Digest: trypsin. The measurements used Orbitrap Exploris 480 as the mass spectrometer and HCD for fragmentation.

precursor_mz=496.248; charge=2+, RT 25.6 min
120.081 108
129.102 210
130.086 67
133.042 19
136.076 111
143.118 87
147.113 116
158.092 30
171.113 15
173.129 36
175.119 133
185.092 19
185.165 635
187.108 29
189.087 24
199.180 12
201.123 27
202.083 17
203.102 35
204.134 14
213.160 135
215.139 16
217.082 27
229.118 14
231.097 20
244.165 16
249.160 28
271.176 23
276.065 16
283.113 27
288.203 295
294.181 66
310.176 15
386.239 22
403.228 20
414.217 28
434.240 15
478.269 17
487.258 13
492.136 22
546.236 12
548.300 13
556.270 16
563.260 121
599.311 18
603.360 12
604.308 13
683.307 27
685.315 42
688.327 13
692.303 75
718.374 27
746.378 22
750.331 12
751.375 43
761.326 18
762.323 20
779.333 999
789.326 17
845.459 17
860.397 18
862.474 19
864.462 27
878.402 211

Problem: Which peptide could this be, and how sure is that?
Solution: IVSEC[Carbamidomethyl]DLR
Probability correct: 99%

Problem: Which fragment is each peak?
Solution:
133.042	C(cam) immonium
158.092	y1-NH3
175.119	y1
185.165	a2
187.108	internal VS
189.087	internal SE-CO
201.123	internal DL-CO
213.160	b2
217.082	internal SE
229.118	internal DL
271.176	y2-NH3
276.065	internal C[Carbamidomethyl]D
288.203	y2
403.228	y3
492.136	internal SEC[Carbamidomethyl]D
546.236	y4-NH3
563.260	y4
692.303	y5
761.326	y6-H2O
779.333	y6
860.397	y7-H2O
878.402	y7

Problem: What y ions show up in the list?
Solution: y1, y2, y3, y4, y5, y6 and y7.

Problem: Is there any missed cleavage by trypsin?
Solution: The peptide contains none.

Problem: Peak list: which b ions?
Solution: b2.

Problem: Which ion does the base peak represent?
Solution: m/z 779.333 is assigned as y6, that is, the last 6 residues (SECDLR), charge 1+.